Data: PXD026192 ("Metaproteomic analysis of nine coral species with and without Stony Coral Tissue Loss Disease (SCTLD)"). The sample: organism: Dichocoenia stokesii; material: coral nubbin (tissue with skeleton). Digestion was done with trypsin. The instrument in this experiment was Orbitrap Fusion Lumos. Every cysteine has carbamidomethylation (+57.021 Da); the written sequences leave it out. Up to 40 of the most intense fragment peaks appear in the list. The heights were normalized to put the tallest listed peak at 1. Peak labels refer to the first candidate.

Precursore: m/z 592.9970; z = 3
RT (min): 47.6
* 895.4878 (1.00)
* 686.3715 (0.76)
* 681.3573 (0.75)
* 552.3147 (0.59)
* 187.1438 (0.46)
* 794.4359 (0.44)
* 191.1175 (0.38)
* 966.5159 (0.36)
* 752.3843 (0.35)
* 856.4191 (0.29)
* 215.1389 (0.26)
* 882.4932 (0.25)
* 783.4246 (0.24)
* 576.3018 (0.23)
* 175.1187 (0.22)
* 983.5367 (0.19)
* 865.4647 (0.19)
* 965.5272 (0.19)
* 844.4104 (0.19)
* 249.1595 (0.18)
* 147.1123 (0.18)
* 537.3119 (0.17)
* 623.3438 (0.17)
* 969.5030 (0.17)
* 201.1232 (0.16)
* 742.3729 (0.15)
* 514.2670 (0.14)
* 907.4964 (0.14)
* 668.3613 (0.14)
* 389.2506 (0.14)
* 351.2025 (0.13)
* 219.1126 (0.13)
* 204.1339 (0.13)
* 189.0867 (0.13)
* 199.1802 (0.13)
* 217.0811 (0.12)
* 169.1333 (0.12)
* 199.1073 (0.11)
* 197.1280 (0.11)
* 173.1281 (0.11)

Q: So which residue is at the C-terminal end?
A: R = arginine.

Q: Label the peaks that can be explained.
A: 175.1187: y1 +R, 389.2506: y3 +IT, 552.3147: y4 +Y, 681.3573: y5 +E, 794.4359: y6 +L, 895.4878: y7 +T, 686.3715: b6, 783.4246: b7 +P, 882.4932: b8 +V, 983.5367: b9 +T, 668.3613: b6-H2O, 865.4647: b8-NH3, 965.5272: b9-H2O, 966.5159: b9-NH3, 169.1333: internal-PV-CO, 173.1281: internal-TV-CO, 187.1438: internal-LT-CO, 197.1280: internal-PV, 201.1232: internal-TV, 215.1389: internal-LT

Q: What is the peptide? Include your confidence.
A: KLTVEDPVTLEYITR
Match confidence: confident

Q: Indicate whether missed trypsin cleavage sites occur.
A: No cut occurred after K1, so the count is 1.

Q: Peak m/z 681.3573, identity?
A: The ion observed at m/z 681.3573 is y5. It represents the last 5 residues (EYITR), charge 1+.

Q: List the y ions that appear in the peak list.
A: y1, y3, y4, y5, y6 and y7.